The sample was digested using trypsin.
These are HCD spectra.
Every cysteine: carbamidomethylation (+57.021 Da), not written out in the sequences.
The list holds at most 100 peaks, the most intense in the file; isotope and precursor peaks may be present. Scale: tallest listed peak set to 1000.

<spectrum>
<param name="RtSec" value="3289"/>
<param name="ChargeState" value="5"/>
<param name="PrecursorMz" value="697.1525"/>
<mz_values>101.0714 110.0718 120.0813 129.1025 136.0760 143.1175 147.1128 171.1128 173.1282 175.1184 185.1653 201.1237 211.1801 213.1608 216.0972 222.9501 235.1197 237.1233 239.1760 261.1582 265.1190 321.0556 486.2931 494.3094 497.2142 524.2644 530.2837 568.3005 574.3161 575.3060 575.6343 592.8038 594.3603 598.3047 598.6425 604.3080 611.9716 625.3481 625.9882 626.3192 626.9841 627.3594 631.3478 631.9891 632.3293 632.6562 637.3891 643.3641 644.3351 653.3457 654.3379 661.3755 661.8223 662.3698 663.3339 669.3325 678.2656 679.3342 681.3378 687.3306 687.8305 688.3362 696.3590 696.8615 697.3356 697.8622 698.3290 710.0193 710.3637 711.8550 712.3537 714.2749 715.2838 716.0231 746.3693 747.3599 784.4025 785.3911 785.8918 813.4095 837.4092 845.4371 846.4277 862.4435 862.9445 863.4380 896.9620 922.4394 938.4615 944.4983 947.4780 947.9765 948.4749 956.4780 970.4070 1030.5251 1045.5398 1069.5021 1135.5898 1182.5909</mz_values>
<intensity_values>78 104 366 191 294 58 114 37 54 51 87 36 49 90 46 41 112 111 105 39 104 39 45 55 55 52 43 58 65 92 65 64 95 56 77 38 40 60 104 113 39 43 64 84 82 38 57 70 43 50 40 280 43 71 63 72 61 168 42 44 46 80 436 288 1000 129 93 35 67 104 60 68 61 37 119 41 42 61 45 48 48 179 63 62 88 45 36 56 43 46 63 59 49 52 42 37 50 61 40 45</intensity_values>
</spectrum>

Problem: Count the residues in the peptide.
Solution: 31 residues long.

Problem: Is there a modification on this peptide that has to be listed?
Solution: No modification to report.

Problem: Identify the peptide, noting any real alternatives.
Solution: RFTCSGKPIHHFVGVSTFSQYTVVDENAVAK
Chance of being right: 0.99

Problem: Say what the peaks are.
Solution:
101.0714,Imm-Q
110.0718,Imm-H
120.0813,Imm-F
129.1025,y1-H2O
136.0760,Imm-Y
147.1128,y1
201.1237,y2-NH3
524.2644,b9^2+
575.3060,b15^3+
592.8038,b10^2+
604.3080,b16^3+
631.3478,y6
632.3293,int(PIHHF)
716.0231,b19^3+
746.3693,y7
784.4025,b13^2+
837.4092,b7
845.4371,y8
862.4435,b15^2+
862.9445,b15^2+ isotope
896.9620,b16-H2O^2+
944.4983,y9
947.4780,b17-H2O^2+
947.9765,b17-H2O^2+ isotope
948.4749,b17-H2O^2+ 2nd isotope
956.4780,b17^2+
1030.5251,b9-NH3
1045.5398,y10

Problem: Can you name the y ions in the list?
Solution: y1, y6, y7, y8, y9 and y10.

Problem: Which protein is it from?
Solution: Alcohol dehydrogenase 1C (ADH1C, P00326), residues 130 to 160.

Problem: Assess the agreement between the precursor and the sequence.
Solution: m/z (calc) = 697.1522; error = +0.4 ppm.

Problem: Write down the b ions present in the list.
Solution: b7, b9, b10, b13, b15, b16, b17 and b19.